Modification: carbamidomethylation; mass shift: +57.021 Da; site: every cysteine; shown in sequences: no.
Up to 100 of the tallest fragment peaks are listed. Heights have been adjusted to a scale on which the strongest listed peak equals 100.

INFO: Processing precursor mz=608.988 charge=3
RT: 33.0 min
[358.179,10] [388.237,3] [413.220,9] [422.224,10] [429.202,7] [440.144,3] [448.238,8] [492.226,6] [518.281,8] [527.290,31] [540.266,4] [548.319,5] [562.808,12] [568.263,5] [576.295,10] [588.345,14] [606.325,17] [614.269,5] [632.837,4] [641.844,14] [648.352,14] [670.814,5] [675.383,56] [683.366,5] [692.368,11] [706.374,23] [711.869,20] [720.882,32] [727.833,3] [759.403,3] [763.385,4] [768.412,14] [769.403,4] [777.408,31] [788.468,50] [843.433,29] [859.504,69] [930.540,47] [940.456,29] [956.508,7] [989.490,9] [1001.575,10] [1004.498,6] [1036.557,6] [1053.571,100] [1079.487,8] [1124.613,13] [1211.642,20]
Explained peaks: 706.374: y6 | 843.433: y7 | 422.224: y7^2 | 956.508: y8 | 1053.571: y9 | 527.290: y9^2 | 1124.613: y10 | 562.808: y10^2 | 1211.642: y11 | 606.325: y11^2 | 641.844: y12^2 | 692.368: y13^2 | 720.882: y14^2 | 413.220: y7-18^2 | 1036.557: y9-17 | 518.281: y9-18^2 | 632.837: y12-18^2 | 683.366: y13-18^2 | 711.869: y14-18^2 | 768.412: y15-18^2
Putative peptide: DGVLGTASAPIHTISTER
Estimated probability: 99%
Formula: C77H129N23O28
Monoisotopic mass: 1823.9377 Da
Intensity explained: 47%
Cleavages seen: 9 of 17
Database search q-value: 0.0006
Neutral mass: 1823.942 Da
Probably co-isolated: AGSAAALSSLVNR, charge 2, m/z 608.84; its peaks: 588.345: y5 | 675.383: y6 | 788.468: y7 | 859.504: y8 | 930.540: y9 | 1001.575: y10

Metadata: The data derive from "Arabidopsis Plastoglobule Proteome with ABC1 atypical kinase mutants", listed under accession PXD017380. Species sampled: Arabidopsis thaliana. Conditions of this sample: strain: Col-0; time: 2.5 weeks growth; medium: soil, 16 hour photoperiod. Proteolysis: trypsin. The measurements were made on Q Exactive.